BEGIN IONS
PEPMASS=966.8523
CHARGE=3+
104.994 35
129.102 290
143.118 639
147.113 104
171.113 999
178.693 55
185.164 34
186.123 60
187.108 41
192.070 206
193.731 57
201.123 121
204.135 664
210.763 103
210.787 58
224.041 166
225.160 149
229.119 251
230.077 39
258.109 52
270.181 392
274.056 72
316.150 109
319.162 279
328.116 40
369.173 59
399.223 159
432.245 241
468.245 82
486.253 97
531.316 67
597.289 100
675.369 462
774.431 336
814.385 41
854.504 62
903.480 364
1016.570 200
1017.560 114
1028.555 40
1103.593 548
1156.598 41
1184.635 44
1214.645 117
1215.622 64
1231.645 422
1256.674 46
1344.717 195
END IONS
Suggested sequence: AVVESEQANKKQELLQSLEVGSVLDGK
Probability: 99%
Other candidates: none found
Mods: none; Formula: C124H212N34O45; Calculated mass: 2897.5346 Da; Explained intensity: 84%; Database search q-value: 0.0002; Species: Bacillus subtilis; Observed mass: 2897.535 Da; Residues the ladder does not order: A1-V2, E6-A8, N9-K11, Q12-L14, G21-S22
Ion assignments: 147.113 [y1]; 204.135 [y2]; 319.162 [y3]; 432.245 [y4]; 531.316 [y5]; 675.369 [y7]; 774.431 [y8]; 903.480 [y9]; 1016.570 [y10]; 1103.593 [y11]; 1231.645 [y12]; 1344.717 [y13]; 171.113 [b2]; 270.181 [b3]; 399.223 [b4]; 486.253 [b5]; 814.385 [b8]; 1184.635 [b11]; 129.102 [y1-H2O]; 186.123 [y2-H2O]; 187.108 [y2-NH3]; 1214.645 [y12-NH3]; 468.245 [b5-H2O]; 597.289 [b6-H2O]; 143.118 [a2]; 201.123 [int SL]; 229.119 [int VE]; 258.109 [int EQ]; 316.150 [int VES]

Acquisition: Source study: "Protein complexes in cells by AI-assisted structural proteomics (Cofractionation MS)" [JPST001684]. The sample was prepared from Bacillus subtilis subsp. subtilis str. 168. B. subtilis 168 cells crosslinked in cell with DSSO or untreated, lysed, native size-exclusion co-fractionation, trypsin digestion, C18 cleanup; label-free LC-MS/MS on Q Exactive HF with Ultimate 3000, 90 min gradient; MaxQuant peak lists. The sample: strain: 168. Digestion was done with trypsin.